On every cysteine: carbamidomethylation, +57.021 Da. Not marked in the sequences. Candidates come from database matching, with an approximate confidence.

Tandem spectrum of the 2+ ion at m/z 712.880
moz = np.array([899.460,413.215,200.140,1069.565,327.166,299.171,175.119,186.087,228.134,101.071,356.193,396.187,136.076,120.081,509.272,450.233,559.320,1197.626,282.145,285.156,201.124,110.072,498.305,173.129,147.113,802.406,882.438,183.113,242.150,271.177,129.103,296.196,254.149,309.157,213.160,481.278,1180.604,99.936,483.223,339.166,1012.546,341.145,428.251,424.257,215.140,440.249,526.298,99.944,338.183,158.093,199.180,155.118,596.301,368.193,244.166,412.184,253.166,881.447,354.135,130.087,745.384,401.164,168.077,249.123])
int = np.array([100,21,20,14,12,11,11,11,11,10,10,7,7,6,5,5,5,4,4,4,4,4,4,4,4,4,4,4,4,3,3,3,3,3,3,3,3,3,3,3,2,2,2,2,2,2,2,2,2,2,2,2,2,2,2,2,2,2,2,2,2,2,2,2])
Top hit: NLQGIPGGEAALER, probability 0.99
PTMs: none | Molecular formula: C60H101N19O21 | Theoretical neutral mass: 1423.7419 Da | Backbone bonds with an ion: 8 of 13 | Neutral mass: 1423.745 Da | Order taken from the database: N1-L2, G8-E9, A10-E13
Assigned peaks: y1 at 175.119 | y5 at 559.320 | y7 at 745.384 | y8 at 802.406 | y9 at 899.460 | y9^2 at 450.233 | y10 at 1012.546 | y11 at 1069.565 | y12 at 1197.626 | b2 at 228.134 | b3 at 356.193 | b4 at 413.215 | b5 at 526.298 | y1-17 at 158.093 | y9-18 at 881.447 | y9-17 at 882.438 | y12-17 at 1180.604 | b3-18 at 338.183 | b3-17 at 339.166 | b4-17 at 396.187 | b5-17 at 509.272 | a2 at 200.140 | a5 at 498.305 | int. QG at 186.087 | int. LQ at 242.150 | int. LQG at 299.171 | int. PGGE at 341.145 | int. PGGEA at 412.184 | int. PGGEAA at 483.223 | Q immonium at 101.071

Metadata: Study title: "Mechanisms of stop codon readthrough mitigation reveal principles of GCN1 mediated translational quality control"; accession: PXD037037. The study covers Caenorhabditis elegans and Homo sapiens. The digestion used trypsin. MS2 spectra: HCD, acquired on Q Exactive HF.